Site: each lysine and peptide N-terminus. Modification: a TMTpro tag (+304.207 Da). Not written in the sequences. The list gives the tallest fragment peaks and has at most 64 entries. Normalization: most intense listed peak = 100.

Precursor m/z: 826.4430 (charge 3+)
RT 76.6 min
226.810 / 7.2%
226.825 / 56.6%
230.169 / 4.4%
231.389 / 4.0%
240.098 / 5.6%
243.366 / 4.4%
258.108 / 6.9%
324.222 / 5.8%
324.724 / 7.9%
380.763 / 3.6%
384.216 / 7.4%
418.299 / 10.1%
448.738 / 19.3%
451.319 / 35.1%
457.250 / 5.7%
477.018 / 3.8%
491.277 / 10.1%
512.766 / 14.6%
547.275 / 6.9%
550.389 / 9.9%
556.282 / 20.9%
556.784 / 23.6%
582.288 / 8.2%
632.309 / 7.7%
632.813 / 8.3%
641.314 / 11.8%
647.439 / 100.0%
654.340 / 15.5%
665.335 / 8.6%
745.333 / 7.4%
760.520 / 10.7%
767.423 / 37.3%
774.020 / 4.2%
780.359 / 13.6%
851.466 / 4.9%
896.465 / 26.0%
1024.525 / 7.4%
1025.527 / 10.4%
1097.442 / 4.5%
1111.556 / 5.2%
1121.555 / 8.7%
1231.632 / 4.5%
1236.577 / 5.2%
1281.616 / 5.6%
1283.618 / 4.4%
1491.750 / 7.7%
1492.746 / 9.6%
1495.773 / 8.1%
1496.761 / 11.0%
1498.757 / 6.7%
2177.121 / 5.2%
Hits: {"ADYLEQSSTMASEIPVK": 0.99}
Modified residues: only the fixed ones | Calculated monoisotopic mass: 2476.3016 Da | Precursor mass error: +2.2 ppm | Explained intensity: 44% | Backbone bonds with an ion: 10 of 16 | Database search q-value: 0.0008 | Source protein: 2-oxoadipate dioxygenase/decarboxylase (Bd2420, Q6MKH3) | Position in protein: 204-220 | Organism: Bdellovibrio bacteriovorus | Neutral mass: 2476.307 Da
Assigned peaks:
m/z 240.098: internal EQ-18
m/z 258.108: internal EQ
m/z 324.222: y3(2+)
m/z 380.763: y4(2+)
m/z 451.319: y1
m/z 491.277: b2
m/z 550.389: y2
m/z 647.439: y3
m/z 654.340: b3
m/z 760.520: y4
m/z 767.423: b4
m/z 896.465: b5
m/z 1024.525: b6
m/z 1111.556: b7
m/z 1281.616: b9-18

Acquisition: Organism of origin: Bdellovibrio bacteriovorus HD100. The sample: strain: HD100 and K-12 MG1655; material: cell pellet; genotype: wild type; medium: Ca/HEPES buffer. Cleaved with trypsin. Instrument of acquisition: Orbitrap Fusion Lumos.